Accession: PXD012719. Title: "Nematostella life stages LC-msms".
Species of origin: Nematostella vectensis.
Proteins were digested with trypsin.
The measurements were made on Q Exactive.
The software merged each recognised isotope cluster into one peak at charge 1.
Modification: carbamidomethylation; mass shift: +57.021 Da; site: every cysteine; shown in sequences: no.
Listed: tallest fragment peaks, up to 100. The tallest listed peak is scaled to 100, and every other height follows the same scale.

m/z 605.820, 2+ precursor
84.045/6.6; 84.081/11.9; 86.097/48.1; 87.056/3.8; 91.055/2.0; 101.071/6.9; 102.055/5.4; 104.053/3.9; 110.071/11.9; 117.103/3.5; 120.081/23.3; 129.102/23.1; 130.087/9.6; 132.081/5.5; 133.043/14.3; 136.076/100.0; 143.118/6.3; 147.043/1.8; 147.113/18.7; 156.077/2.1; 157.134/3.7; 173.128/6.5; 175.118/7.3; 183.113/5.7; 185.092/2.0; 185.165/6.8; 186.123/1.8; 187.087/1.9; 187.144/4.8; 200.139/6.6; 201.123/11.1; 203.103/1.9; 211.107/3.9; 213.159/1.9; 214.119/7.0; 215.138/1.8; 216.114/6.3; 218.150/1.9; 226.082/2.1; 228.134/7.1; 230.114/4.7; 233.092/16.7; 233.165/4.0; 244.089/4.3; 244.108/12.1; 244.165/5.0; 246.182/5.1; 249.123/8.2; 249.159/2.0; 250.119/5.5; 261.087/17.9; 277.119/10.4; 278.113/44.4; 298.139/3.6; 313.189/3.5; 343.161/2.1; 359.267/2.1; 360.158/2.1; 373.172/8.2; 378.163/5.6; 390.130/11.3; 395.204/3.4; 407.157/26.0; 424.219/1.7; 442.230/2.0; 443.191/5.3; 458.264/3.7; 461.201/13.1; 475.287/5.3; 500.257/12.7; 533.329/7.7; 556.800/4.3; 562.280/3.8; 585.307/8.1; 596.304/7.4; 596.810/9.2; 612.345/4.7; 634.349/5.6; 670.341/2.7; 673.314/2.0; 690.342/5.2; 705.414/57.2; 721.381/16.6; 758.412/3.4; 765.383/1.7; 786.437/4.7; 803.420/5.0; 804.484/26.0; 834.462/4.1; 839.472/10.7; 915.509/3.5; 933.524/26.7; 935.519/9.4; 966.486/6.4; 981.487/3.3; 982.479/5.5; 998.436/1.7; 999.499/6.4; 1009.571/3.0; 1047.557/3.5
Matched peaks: 84.05: E-H2O immonium | 84.08: K-NH3 immonium | 86.10: L/I immonium | 87.06: N immonium | 102.06: E immonium | 129.10: y1-H2O+ | 130.09: y1-NH3+ | 136.08: Y immonium | 147.11: y1+ | 173.13: internal VT-CO | 183.11: internal VT-H2O | 185.17: internal LV-CO | 201.12: internal VT | 213.16: internal LV | 246.18: y2+ | 250.12: a2+ | 261.09: b2-NH3+ | 278.11: b2+ | 343.16: internal NEV | 359.27: y3+ | 390.13: b3-NH3+ | 407.16: b3+ | 458.26: y9-H2O++ | 533.33: y5+ | 596.81: precursor-H2O++ | 705.41: y7+ | 804.48: y8+ | 915.51: y9-H2O+ | 933.52: y9+
Candidate: YNEVTASSLVK
Posterior probability: 99%
Explained intensity: 56% | Bond coverage: 7 of 10 | Measured neutral mass: 1209.625 Da | Order not shown by the fragments: Y1-N2, T5-A6